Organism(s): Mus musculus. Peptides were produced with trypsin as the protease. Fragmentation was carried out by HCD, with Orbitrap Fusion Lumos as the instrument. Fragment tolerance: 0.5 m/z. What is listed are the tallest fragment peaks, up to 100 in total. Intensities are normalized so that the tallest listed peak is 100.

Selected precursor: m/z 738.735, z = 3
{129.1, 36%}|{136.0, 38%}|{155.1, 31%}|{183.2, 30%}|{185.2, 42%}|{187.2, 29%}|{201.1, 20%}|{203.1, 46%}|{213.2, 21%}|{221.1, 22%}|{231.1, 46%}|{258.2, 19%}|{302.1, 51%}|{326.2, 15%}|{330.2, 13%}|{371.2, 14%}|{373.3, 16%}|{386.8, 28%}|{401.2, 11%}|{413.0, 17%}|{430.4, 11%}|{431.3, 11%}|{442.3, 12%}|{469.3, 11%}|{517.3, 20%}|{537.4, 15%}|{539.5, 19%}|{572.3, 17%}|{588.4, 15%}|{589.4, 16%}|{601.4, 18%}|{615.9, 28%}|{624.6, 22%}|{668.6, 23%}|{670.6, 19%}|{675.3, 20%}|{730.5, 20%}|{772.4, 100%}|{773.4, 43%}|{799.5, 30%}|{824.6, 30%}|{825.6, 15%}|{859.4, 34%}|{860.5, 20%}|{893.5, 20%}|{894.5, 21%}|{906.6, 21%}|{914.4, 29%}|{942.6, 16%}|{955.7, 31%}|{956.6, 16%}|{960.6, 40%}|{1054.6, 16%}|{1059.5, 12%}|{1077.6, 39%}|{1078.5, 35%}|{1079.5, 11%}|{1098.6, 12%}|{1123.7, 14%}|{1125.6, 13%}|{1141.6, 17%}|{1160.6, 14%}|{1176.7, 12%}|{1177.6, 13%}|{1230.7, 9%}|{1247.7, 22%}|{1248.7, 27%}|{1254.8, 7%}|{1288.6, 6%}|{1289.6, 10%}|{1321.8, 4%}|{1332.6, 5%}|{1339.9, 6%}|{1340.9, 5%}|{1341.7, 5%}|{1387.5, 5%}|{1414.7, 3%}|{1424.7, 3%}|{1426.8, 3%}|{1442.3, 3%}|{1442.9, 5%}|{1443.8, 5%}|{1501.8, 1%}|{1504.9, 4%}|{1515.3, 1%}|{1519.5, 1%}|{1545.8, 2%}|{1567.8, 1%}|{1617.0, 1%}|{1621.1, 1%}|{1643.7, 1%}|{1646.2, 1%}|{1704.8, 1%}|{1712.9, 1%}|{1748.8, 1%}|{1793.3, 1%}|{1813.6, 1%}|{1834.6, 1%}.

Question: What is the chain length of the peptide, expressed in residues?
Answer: 21 residues.

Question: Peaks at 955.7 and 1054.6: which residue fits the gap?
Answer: The gap equals 98.9 and corresponds to valine (V), which has a residue mass of 99.1.

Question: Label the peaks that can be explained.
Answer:
- y5, 517.3
- y6 +A, 588.4
- y7 +S, 675.3
- y8 +P, 772.4
- y8^2+, 386.8
- y9 +S, 859.4
- y9^2+, 430.4
- y10 +T, 960.6
- y11^2+ +L, 537.4
- y12 +S, 1160.6
- b2^2+ +LR, 136.0
- b7^2+, 413.0
- b8 +M, 955.7
- b9 +V, 1054.6
- b10 +S, 1141.6
- b11 +L, 1254.8
- b13 +TS, 1442.9
- b10-18, 1123.7
- a5, 539.5
- b7 or y16^2+, 824.6
- y8 iso1, 773.4
- y9 iso1, 860.5
- b8 iso1, 956.6
- b13 iso1, 1443.8

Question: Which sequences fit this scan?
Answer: LRLAIQEMVSLTSPSAPASSR
Confidence: 99%

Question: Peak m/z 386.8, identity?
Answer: That's y8^2+ at m/z 386.8, in other words the last 8 residues (PSAPASSR), charge 2+.

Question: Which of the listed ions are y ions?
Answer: y5, y6, y7, y8, y9, y10, y11 and y12.

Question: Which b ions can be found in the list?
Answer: b2, b7, b8, b9, b10, b11 and b13.